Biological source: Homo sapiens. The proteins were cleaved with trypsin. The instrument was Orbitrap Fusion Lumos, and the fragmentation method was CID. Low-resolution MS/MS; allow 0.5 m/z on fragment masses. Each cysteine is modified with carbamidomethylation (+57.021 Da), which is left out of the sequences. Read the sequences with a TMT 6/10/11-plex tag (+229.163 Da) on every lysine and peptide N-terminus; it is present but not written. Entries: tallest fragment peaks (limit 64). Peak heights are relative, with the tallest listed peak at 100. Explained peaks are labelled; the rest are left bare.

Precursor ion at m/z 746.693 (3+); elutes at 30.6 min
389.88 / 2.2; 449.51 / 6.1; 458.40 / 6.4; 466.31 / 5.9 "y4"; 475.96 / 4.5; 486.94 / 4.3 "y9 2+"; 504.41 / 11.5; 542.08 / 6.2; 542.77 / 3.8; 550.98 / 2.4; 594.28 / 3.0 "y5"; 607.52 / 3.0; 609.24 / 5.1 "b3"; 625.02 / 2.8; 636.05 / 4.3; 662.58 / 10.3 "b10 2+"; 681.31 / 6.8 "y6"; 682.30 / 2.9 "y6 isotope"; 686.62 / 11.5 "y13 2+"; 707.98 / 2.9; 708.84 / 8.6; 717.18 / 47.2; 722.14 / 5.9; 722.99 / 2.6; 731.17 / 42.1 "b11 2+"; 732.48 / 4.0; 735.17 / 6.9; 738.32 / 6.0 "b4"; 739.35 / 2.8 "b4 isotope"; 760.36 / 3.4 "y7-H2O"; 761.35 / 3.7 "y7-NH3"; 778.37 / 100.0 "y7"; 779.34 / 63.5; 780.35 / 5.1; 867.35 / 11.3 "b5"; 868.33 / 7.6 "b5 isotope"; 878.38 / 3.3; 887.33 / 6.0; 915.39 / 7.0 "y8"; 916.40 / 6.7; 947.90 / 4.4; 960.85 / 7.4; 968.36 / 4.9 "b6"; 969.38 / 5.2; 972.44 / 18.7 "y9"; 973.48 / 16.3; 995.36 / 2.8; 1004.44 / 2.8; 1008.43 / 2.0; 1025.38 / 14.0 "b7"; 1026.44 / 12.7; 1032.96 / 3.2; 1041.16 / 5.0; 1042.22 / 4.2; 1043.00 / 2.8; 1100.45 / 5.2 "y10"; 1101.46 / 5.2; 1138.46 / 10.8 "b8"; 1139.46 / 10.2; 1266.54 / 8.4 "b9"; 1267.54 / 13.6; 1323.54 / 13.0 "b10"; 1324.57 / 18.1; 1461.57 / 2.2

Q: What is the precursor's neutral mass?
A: 2237.057 Da, calculated as (m/z − 1.00728) × 3.

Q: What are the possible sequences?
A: DTYEETGLQGHPSQFSGR [very high]

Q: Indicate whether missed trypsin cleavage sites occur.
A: Count: 0.

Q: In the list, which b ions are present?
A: b3, b4, b5, b6, b7, b8, b9, b10 and b11.

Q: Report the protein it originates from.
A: Ribonuclease P protein subunit p40 (RPP40, O75818), residues 122 to 139.

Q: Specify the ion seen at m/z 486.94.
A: The m/z 486.94 peak is y9 2+, meaning the last 9 residues (GHPSQFSGR), charge 2+.